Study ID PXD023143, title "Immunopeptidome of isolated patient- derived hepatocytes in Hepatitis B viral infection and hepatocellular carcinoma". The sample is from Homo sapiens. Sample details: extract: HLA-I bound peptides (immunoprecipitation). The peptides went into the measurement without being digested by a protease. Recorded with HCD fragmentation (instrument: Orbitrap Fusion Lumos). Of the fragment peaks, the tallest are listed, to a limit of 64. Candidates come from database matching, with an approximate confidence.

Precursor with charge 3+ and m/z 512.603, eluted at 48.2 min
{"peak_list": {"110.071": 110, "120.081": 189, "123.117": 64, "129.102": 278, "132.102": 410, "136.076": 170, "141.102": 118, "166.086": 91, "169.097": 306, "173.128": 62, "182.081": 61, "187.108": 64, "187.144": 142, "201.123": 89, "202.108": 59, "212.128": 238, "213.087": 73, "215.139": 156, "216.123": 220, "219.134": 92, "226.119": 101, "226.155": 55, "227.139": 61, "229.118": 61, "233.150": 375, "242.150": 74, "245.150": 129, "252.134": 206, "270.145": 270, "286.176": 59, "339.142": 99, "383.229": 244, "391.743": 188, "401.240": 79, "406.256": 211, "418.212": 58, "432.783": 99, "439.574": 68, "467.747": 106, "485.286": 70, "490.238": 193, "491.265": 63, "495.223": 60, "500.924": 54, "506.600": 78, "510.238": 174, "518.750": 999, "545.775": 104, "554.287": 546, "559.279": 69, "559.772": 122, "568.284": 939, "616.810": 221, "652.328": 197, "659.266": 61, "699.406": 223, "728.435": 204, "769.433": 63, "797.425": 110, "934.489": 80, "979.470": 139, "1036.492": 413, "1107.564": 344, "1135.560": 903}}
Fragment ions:
132.102,y1 +I
233.150,y2 +T
401.240,y4 +PA
339.142,b3 +SNH
979.470,b9
490.238,b9^2
1036.492,b10 +G
518.750,b10^2
1135.560,b11 +V
568.284,b11^2
616.810,b12^2 +P
652.328,b13^2 +A
215.139,y2-18
286.176,y3-18
383.229,y4-18
510.238,b10-17^2
559.279,b11-18^2
559.772,b11-17^2
1107.564,a11
506.600,precursor-18^3
141.102,int PA-28
169.097,int PA
201.123,int LD-28
229.118,int LD
242.150,int QL
252.134,int PAT-18
270.145,int PAT
110.071,immonium H
Top hit: SNHGARQLDGVPATI
Posterior probability: 99%
Runners-up: none in contention
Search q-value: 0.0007; Precursor neutral mass: 1534.787 Da; Order not shown by the fragments: S1-H3, G4-D9